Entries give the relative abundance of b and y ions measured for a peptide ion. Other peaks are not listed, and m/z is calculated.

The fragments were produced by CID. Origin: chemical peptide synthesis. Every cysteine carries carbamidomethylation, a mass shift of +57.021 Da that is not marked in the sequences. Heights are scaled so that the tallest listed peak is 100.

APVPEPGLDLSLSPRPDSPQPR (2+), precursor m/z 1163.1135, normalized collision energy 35
m=494.261 h=3 = b(5)
m=497.283 h=4 = y(4)
m=584.315 h=100 = y(5)
m=591.314 h=1 = b(6)
m=668.852 h=1 = y(12)^2
m=725.394 h=27 = y(13)^2
m=761.419 h=1 = b(8)
m=765.420 h=1 = b(15)^2
m=796.395 h=8 = y(7)
m=839.450 h=2 = y(15)^2
m=867.960 h=6 = y(16)^2
m=876.446 h=17 = b(9)
m=916.487 h=79 = y(17)^2
m=952.496 h=1 = y(8)
m=963.502 h=1 = b(19)^2
m=981.008 h=1 = y(18)^2
m=989.530 h=3 = b(10)
m=1029.534 h=47 = y(19)^2
m=1049.549 h=7 = y(9)
m=1076.562 h=3 = b(11)
m=1079.069 h=26 = y(20)^2
m=1127.595 h=2 = y(21)^2
m=1136.581 h=5 = y(10)
m=1189.646 h=2 = b(12)
m=1249.665 h=9 = y(11)
m=1276.678 h=3 = b(13)
m=1336.697 h=2 = y(12)
m=1449.781 h=36 = y(13)
m=1529.832 h=4 = b(15)
m=1741.912 h=68 = b(17)
m=1828.944 h=1 = b(18)
m=1831.966 h=1 = y(17)

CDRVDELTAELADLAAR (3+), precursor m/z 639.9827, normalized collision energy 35
m=246.156 h=25 = y(2)
m=317.193 h=16 = y(3)
m=365.216 h=1 = y(7)^2
m=430.277 h=12 = y(4)
m=444.698 h=2 = b(7)^2
m=465.256 h=4 = y(9)^2
m=495.221 h=9 = b(8)^2
m=515.780 h=2 = y(10)^2
m=531.234 h=8 = b(4)
m=545.304 h=44 = y(5)
m=572.322 h=1 = y(11)^2
m=595.261 h=40 = b(10)^2
m=616.341 h=56 = y(6)
m=646.261 h=1 = b(5)
m=651.803 h=18 = b(11)^2
m=687.322 h=28 = b(12)^2
m=729.425 h=17 = y(7)
m=744.835 h=28 = b(13)^2
m=775.304 h=2 = b(6)
m=801.377 h=20 = b(14)^2
m=836.896 h=100 = b(15)^2
m=858.468 h=13 = y(8)
m=872.415 h=21 = b(16)^2
m=888.388 h=6 = b(7)
m=929.505 h=6 = y(9)
m=989.436 h=5 = b(8)
m=1030.553 h=1 = y(10)
m=1060.473 h=3 = b(9)
m=1189.515 h=5 = b(10)

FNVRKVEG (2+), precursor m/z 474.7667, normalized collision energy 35
m=205.082 h=14 = y(2)
m=216.626 h=12 = y(4)^2
m=259.148 h=1 = b(4)^2
m=262.119 h=41 = b(2)
m=304.150 h=7 = y(3)
m=323.195 h=2 = b(5)^2
m=344.211 h=22 = y(6)^2
m=361.187 h=7 = b(3)
m=372.729 h=62 = b(6)^2
m=401.233 h=38 = y(7)^2
m=432.245 h=12 = y(4)
m=437.251 h=100 = b(7)^2
m=517.288 h=13 = b(4)
m=588.346 h=24 = y(5)
m=645.383 h=42 = b(5)
m=687.415 h=41 = y(6)
m=744.452 h=86 = b(6)
m=801.458 h=9 = y(7)

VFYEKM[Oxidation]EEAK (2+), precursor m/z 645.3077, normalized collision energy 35
m=218.150 h=15 = y(2)
m=247.144 h=14 = b(2)
m=347.193 h=5 = y(3)
m=376.186 h=5 = y(6)^2
m=410.207 h=5 = b(3)
m=440.708 h=1 = y(7)^2
m=476.235 h=5 = y(4)
m=522.239 h=100 = y(8)^2
m=536.736 h=5 = b(8)^2
m=539.250 h=8 = b(4)
m=572.255 h=2 = b(9)^2
m=595.774 h=46 = y(9)^2
m=623.271 h=37 = y(5)
m=667.345 h=1 = b(5)
m=751.365 h=24 = y(6)
m=814.380 h=3 = b(6)
m=880.408 h=20 = y(7)
m=943.423 h=6 = b(7)
m=1043.471 h=42 = y(8)
m=1072.466 h=31 = b(8)
m=1143.503 h=10 = b(9)
m=1190.540 h=1 = y(9)